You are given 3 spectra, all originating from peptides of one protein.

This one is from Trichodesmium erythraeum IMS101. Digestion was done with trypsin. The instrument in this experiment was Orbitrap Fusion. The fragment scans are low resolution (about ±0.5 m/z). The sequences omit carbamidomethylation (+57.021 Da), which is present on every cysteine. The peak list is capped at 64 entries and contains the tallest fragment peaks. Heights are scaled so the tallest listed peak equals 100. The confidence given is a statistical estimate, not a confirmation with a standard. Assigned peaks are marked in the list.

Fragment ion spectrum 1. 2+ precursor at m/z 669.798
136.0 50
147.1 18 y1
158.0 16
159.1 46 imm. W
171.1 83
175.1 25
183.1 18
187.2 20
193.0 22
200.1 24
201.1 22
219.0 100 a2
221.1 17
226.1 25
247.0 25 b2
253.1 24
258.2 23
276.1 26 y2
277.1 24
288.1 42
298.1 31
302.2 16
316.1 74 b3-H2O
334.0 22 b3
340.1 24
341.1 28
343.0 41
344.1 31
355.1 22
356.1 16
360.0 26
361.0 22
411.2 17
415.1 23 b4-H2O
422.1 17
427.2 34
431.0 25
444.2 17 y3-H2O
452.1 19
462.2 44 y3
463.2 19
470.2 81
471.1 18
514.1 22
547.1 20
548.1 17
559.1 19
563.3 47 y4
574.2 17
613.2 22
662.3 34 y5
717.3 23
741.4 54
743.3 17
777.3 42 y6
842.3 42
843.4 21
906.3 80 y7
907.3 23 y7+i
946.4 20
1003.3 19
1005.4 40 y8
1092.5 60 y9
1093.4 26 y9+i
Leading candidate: DMSVEDVTWEK
Match confidence: 99%

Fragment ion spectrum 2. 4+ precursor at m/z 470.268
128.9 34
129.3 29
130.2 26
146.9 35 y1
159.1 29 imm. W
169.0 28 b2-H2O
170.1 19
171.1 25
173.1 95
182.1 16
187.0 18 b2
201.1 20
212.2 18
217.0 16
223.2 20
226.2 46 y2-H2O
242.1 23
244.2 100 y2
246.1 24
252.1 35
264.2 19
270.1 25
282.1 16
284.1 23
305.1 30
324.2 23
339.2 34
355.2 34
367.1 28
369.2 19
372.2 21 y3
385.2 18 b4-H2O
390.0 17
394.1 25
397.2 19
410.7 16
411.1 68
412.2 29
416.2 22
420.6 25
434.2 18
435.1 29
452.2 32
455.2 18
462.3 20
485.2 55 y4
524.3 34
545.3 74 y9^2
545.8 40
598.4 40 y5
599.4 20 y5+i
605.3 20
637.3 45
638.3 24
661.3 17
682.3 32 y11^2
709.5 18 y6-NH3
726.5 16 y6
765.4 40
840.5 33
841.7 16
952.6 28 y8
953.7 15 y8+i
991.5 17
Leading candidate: EGESISWHLLQLLKPK
Match confidence: 99%

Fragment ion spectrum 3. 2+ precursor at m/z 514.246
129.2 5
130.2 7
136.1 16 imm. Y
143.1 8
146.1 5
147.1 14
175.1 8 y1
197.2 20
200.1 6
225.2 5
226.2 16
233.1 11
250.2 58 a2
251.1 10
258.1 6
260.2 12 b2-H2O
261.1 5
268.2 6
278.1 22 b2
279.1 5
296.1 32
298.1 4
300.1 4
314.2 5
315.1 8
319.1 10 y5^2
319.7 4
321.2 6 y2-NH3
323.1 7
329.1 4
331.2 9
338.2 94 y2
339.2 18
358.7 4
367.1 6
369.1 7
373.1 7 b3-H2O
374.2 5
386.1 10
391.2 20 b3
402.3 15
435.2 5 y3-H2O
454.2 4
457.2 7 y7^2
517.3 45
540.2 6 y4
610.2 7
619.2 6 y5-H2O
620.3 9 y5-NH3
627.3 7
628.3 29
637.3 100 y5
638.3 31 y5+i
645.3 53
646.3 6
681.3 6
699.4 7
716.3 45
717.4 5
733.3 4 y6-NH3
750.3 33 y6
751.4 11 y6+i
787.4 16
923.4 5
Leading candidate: NYLPSDYR
Match confidence: 99%

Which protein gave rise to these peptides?
DNA topoisomerase 1 (topA, Q11AC4).

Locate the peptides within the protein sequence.
NYLPSDYR (18-25), EGESISWHLLQLLKPK (99-114), DMSVEDVTWEK (836-846).

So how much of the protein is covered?
35 of 874 residues covered (4%).